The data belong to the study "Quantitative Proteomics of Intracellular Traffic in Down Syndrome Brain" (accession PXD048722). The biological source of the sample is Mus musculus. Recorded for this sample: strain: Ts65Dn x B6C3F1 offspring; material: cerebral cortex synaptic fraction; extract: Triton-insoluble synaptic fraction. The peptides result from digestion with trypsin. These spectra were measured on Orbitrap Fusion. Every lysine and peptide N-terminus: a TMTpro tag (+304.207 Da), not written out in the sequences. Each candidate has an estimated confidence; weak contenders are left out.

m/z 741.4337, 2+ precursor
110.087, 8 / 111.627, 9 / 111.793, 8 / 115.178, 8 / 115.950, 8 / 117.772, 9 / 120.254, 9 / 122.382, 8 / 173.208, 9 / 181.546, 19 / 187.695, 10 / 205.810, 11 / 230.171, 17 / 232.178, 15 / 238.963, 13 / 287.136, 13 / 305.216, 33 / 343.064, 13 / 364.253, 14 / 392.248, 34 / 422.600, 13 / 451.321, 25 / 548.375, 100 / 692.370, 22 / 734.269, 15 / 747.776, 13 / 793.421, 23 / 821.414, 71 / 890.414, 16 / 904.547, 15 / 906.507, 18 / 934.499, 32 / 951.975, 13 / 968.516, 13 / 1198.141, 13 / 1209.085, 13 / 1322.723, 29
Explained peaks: 305.216 [tag ion]; 364.253 [a1]; 392.248 [b1]; 451.321 [y1]; 548.375 [y2]; 692.370 [b3]; 793.421 [a4]; 821.414 [b4]; 904.547 [y5]; 906.507 [a5]; 934.499 [b5]
Interpretation: SWNELPK
Assignment confidence: almost certain
Lower-ranked matches: none
Modifications: only the fixed ones | Formula: C56[13C]14H110N12[15N]4O18 | Monoisotopic mass: 1480.8535 Da | Precursor mass error: -0.4 ppm | Matched intensity: 54% | Bond coverage: 6 of 6 | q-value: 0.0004 | Source protein: A-kinase anchor protein SPHKAP (Sphkap, Q6NSW3) | Protein positions: 440-446 | Taxon: Mus musculus | Observed mass: 1480.853 Da | Residues the ladder does not order: none